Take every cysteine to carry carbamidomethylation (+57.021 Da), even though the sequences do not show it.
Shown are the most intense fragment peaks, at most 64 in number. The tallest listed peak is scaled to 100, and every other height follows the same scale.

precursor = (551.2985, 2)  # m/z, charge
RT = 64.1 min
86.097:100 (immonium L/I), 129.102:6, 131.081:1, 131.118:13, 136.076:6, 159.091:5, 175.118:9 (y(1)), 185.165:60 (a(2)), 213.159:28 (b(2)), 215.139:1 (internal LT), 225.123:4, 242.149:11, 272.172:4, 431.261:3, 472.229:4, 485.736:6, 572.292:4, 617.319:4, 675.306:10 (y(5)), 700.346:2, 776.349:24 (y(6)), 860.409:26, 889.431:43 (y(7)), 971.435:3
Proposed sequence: LVLTNEQER
Match confidence: firm
Formula: C46H80N14O17 | Calculated monoisotopic mass: 1100.5826 Da | Share of listed intensity explained: 73% | Backbone bonds with an ion: 4 of 8 | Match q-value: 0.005 | Stretches of unproven order: L1-V2, N5-E8

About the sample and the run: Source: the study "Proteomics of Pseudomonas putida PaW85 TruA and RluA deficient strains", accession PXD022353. Organism: Pseudomonas putida KT2440. Enzyme used for proteolysis: trypsin. Tandem mass spectra were obtained on LTQ Orbitrap XL.